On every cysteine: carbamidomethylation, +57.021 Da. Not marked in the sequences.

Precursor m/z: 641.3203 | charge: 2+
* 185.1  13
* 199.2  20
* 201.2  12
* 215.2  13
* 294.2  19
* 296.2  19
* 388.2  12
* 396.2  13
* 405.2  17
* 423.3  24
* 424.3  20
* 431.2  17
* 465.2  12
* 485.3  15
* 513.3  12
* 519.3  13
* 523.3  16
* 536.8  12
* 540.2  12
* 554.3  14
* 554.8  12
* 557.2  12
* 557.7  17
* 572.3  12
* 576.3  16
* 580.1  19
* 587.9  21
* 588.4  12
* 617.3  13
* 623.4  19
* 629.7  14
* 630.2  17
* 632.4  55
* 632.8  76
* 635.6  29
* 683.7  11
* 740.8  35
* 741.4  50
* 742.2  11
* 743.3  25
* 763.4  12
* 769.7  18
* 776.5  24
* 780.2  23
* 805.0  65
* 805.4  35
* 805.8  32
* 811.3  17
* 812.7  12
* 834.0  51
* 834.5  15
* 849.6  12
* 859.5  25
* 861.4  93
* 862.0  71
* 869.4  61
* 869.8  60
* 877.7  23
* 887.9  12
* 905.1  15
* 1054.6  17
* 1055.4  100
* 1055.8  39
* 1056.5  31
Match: LLDGSELMEFK - 0.90
PTMs: none
Chemical formula: C57H92N12O19S
Calculated mass: 1280.6322 Da
Precursor error: -4.8 ppm
Cleavages seen: 4 of 10
Protein match: methylcrotonoyl-CoA carboxylase (AB1Y20_015338, A0AB34JWH3)
Protein's organism: Prymnesium parvum
Precursor neutral mass: 1280.626 Da
Order not shown by the fragments: D3-L7, F10-K11
Matched peaks:
* 185.1  13 <none>
* 199.2  20 <a2>
* 201.2  12 <none>
* 215.2  13 <none>
* 294.2  19 <y2>
* 296.2  19 <none>
* 388.2  12 <none>
* 396.2  13 <none>
* 405.2  17 <y3-H2O>
* 423.3  24 <y3>
* 424.3  20 <none>
* 431.2  17 <none>
* 465.2  12 <none>
* 485.3  15 <none>
* 513.3  12 <none>
* 519.3  13 <none>
* 523.3  16 <none>
* 536.8  12 <none>
* 540.2  12 <none>
* 554.3  14 <y4>
* 554.8  12 <none>
* 557.2  12 <none>
* 557.7  17 <none>
* 572.3  12 <none>
* 576.3  16 <none>
* 580.1  19 <none>
* 587.9  21 <none>
* 588.4  12 <none>
* 617.3  13 <none>
* 623.4  19 <none>
* 629.7  14 <none>
* 630.2  17 <none>
* 632.4  55 <none>
* 632.8  76 <precursor-H2O++>
* 635.6  29 <none>
* 683.7  11 <none>
* 740.8  35 <none>
* 741.4  50 <none>
* 742.2  11 <none>
* 743.3  25 <none>
* 763.4  12 <none>
* 769.7  18 <none>
* 776.5  24 <none>
* 780.2  23 <none>
* 805.0  65 <none>
* 805.4  35 <none>
* 805.8  32 <none>
* 811.3  17 <none>
* 812.7  12 <none>
* 834.0  51 <none>
* 834.5  15 <none>
* 849.6  12 <none>
* 859.5  25 <b8>
* 861.4  93 <none>
* 862.0  71 <none>
* 869.4  61 <none>
* 869.8  60 <none>
* 877.7  23 <none>
* 887.9  12 <none>
* 905.1  15 <none>
* 1054.6  17 <none>
* 1055.4  100 <y9>
* 1055.8  39 <none>
* 1056.5  31 <none>

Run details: The sample is from Prymnesium parvum. Sample conditions: strain: 12B1; material: lyophilized cell pellet; extract: tryptic peptides (urea/SDS lysate). Proteolytic enzyme: trypsin. MS/MS on Orbitrap Fusion, fragmentation by CID. Low-resolution MS/MS; allow 0.5 m/z on fragment masses.